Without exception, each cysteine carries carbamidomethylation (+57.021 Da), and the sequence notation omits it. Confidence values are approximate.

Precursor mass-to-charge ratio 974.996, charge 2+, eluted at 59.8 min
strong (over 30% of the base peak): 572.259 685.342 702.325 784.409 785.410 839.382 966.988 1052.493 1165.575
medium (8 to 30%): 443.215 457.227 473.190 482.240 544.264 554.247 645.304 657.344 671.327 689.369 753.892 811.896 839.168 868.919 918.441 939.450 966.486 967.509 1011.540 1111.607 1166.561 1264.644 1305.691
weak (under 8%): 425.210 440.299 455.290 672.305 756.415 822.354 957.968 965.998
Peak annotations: 425.210 is y3 +YSR, 482.240 is y4 +G, 645.304 is y5 +Y, 702.325 is y6 +G, 839.382 is y7 +H, 1052.493 is y9 +NV, 1165.575 is y10 +L, 1264.644 is y11 +V, 689.369 is y12++ +L, 753.892 is y13++ +E, 868.919 is y15++ +DD, 918.441 is y16++ +V, 443.215 is b4, 572.259 is b5 +E, 685.342 is b6 +L, 784.409 is b7 +V, 1011.540 is b9 +LN, 822.354 is y7-NH3, 554.247 is b5-H2O, 544.264 is a5, 657.344 is a6, 756.415 is a7, 965.998 is p-H2O++, 966.486 is p-NH3++, 455.290 is int. ELVL, 473.190 is int. DDEL, 966.988 is p-NH3++ M+1
Best candidate: IVDDELVLNVHGYGYSR
Chance of being right: 0.99
Mods: none; Calculated monoisotopic mass: 1947.9690 Da; Intensity explained: 80%; Backbone bonds with an ion: 13 of 16; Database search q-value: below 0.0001; Order taken from the database: Y15-R17

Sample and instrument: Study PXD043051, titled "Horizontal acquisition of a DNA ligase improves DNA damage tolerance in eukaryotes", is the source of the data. The sample was prepared from Adineta vaga. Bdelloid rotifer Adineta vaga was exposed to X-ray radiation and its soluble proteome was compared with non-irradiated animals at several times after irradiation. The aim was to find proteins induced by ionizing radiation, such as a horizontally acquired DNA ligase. Experimental condition: material: whole animal soluble protein extract. The protease here was trypsin. Acquisition was done on timsTOF Pro.